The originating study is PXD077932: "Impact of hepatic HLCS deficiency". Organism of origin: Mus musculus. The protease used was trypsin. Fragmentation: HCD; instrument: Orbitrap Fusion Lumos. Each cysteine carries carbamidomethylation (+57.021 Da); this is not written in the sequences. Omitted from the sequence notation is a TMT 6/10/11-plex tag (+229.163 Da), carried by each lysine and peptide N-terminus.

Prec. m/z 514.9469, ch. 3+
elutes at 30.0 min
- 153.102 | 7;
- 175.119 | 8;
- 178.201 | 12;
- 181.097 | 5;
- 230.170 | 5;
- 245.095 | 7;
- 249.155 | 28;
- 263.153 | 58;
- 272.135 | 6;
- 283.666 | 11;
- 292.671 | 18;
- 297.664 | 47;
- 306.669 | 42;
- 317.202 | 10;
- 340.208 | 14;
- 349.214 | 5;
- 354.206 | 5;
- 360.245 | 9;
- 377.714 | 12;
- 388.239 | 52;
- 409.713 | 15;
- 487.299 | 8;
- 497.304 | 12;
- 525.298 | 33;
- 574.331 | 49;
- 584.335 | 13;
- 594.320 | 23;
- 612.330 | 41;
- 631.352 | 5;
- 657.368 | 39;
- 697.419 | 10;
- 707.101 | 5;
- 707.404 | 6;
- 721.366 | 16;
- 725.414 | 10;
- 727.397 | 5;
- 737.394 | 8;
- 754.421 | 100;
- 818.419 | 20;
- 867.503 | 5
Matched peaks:
mz,ion
175.119,y1 +R
487.299,y4 +VVN
574.331,y5 +S
721.366,y6 +M[Oxidation]
818.419,y7 +P
409.713,y7++
317.202,b1 +S
388.239,b2 +A
525.298,b3 +H
263.153,b3++
612.330,b4 +S
306.669,b4++
725.414,b5 +L
272.135,y2-NH3
657.368,y6-CH4SO
754.421,y7-CH4SO
377.714,y7-CH4SO++
867.503,y8-CH4SO
594.320,b4-H2O
297.664,b4-H2O++
707.404,b5-H2O
354.206,b5-H2O++
360.245,a2
497.304,a3
584.335,a4
697.419,a5
245.095,internal PM[Oxidation]
230.170,intact tag
Putative peptide: SAHSLPM[Oxidation]SVVNR [firm]
Modified residues: oxidation on M7 | Formula: C62[13C]4H112N19[15N]O20S | Monoisotopic mass: 1541.8187 Da | Precursor error: +0.1 ppm | Matched intensity: 84% | Bonds covered: 9 of 11 | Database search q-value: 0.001 | From protein: Ferrochelatase, mitochondrial (Fech, P22315) | Measured neutral mass: 1541.819 Da | Stretches of unproven order: V9-N11